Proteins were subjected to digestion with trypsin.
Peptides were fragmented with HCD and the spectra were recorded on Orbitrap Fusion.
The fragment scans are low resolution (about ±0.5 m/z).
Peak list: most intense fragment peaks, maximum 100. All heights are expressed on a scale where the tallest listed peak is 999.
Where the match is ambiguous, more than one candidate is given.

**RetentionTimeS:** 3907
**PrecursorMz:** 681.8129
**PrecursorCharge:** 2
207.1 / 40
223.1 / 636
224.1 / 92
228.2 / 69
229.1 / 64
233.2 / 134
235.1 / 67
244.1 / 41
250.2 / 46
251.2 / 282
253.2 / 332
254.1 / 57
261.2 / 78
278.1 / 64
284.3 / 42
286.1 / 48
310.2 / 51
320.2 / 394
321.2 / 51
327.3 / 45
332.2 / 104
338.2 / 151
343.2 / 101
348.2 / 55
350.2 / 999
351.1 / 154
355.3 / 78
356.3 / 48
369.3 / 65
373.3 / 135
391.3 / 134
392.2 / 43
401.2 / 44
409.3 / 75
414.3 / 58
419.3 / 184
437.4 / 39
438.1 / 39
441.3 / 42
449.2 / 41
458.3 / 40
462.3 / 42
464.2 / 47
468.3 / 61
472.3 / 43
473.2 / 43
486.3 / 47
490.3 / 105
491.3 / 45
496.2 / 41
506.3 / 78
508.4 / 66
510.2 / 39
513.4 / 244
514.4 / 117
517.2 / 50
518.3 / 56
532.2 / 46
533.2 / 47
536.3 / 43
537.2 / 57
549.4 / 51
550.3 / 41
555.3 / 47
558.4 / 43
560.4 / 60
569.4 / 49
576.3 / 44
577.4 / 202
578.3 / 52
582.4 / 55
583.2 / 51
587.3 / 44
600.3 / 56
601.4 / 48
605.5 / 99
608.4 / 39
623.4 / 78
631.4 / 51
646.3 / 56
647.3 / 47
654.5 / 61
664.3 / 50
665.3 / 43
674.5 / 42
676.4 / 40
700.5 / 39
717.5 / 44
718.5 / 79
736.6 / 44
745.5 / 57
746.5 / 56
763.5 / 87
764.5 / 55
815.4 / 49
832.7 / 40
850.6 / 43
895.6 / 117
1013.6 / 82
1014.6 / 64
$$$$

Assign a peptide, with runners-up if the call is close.
SYSVADLNYPSF (0.99)

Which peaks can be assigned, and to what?
a2 223.1 | b2-H2O 233.2 | y2-H2O 235.1 | b2 251.2 | y2 253.2 | a3 310.2 | b3-H2O 320.2 | y3-H2O 332.2 | b3 338.2 | y3 350.2 | y3 iso1 351.1 | a4 409.3 | b4-H2O 419.3 | b5-H2O 490.3 | b5-H2O iso1 491.3 | b5 508.4 | y4 513.4 | b6 623.4 | b7-H2O 718.5 | b9 1013.6 | b9 iso1 1014.6

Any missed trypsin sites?
No.